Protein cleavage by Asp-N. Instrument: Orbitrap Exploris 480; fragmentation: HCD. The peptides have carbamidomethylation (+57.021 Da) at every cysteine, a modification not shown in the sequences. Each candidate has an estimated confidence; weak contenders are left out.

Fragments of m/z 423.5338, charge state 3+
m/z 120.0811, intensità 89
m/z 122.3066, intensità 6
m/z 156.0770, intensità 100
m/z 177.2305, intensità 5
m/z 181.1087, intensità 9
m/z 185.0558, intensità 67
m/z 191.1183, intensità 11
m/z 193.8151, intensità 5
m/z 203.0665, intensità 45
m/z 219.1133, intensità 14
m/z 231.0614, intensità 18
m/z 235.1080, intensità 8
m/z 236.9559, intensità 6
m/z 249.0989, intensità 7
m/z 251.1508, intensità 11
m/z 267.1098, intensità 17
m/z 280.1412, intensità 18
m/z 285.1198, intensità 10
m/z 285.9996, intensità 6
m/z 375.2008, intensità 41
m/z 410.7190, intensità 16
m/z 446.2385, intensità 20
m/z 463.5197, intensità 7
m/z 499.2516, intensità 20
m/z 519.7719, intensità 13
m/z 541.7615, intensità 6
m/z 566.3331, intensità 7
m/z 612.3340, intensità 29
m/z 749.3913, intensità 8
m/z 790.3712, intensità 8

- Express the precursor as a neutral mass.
  1267.580 Da, which is the difference m/z − 1.00728 multiplied by 3.

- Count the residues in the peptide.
  11 amino acid residues.

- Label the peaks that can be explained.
  156.0770	y1
285.1198	y2
499.2516	y4
612.3340	y5
749.3913	y6
375.2008	y6²⁺
410.7190	y7²⁺
446.2385	y8²⁺
519.7719	y9²⁺
231.0614	b2
267.1098	y2-H2O
203.0665	a2
191.1183	int FA-CO
219.1133	int FA
251.1508	int HL
280.1412	int AAH
120.0811	imm. F

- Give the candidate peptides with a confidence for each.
  * DDFAAHLTLEH 0.99

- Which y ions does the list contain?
  y1, y2, y4, y5, y6, y7, y8 and y9.